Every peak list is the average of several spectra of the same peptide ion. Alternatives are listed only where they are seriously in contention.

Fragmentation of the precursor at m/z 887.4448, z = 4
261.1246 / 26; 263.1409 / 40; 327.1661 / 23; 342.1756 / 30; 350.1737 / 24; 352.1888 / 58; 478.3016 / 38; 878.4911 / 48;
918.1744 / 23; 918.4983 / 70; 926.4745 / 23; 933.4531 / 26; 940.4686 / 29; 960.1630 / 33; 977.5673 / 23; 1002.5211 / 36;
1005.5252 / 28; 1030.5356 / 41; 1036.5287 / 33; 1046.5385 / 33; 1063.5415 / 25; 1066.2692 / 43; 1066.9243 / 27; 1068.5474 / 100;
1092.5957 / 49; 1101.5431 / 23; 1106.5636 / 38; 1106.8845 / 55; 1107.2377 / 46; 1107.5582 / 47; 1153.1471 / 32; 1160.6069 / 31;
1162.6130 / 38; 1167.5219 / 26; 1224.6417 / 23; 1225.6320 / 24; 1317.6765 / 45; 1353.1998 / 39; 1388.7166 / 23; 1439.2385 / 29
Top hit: N[Deamidated]IN[Deamidated]PTQTAAWQALQKHFDEMKDVTIADLFAK (probable, 90%)
PTMs: deamidation on N1 and deamidation on N3; Elemental formula: C159H244N40O50S; Bond coverage: 14 of 30; From protein: Glucose-6-phosphate isomerase (pgi, P0A6T1); Protein positions: 3-33; Stretches of unproven order: N1-I2, N3-T5, A12-L13, Q14-K15, H16-K21, T24-D27, L28-K31
Fragment annotation:
478.3016  y4
878.4911  y8
977.5673  y9
1092.5957  y10
940.4686  y16^2+
1068.5474  y18^2+
1160.6069  y20^2+
1224.6417  y21^2+
1317.6765  y22^2+
1353.1998  y23^2+
1388.7166  y24^2+
1439.2385  y25^2+
1002.5211  y26^3+
1106.8845  y29^3+
327.1661  internal PTQ
1107.2377  y29^3+ iso1
1107.5582  y29^3+ iso2

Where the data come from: Organism: Escherichia coli. Peptides were fragmented with HCD.